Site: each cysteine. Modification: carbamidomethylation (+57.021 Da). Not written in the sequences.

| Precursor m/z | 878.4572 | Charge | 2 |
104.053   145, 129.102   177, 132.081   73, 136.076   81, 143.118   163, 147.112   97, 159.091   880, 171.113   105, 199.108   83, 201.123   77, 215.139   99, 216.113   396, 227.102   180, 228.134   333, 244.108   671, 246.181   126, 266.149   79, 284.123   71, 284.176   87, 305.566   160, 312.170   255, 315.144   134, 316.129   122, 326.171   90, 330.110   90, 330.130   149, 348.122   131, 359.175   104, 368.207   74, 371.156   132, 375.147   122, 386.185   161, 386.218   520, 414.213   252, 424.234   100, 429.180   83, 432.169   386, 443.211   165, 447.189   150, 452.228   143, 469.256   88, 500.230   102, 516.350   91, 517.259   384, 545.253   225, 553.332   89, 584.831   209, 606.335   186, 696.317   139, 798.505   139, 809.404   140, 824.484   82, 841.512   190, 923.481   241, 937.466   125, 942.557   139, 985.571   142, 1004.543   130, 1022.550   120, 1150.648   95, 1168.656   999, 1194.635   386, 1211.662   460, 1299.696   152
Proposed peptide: GIGWMPEGSPEVLR[Deamidated]VK
Estimated probability: 85%
Could also be: anything else (15%)
Modified residues: citrullination on R14
Elemental formula: C79H126N20O23S
Error: -1.5 ppm
Bonds covered: 9 of 15
Species: Mus musculus
Precursor neutral mass: 1754.900 Da
What each peak is: y1 at 147.112, y2 at 246.181, y4 at 516.350, y7 at 841.512, y9 at 985.571, y11 at 1211.662, y11++ at 606.335, b2 at 171.113, b3 at 228.134, b4 at 414.213, b5 at 545.253, y1-H2O at 129.102, y7-NH3 at 824.484, y11-NH3 at 1194.635, a2 at 143.118, a4 at 386.218, a5 at 517.259, internal PEG at 284.123, internal PEV at 326.171, internal PEGS at 371.156, internal GWM at 375.147, imm. M at 104.053, imm. W at 159.091

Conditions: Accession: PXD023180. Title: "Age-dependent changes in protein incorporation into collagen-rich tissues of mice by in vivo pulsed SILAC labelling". The sample material stems from Mus musculus. The sample: treatment: pulsed SILAC heavy lysine diet. The proteins were cleaved with trypsin. The technique used to fragment the peptides was HCD.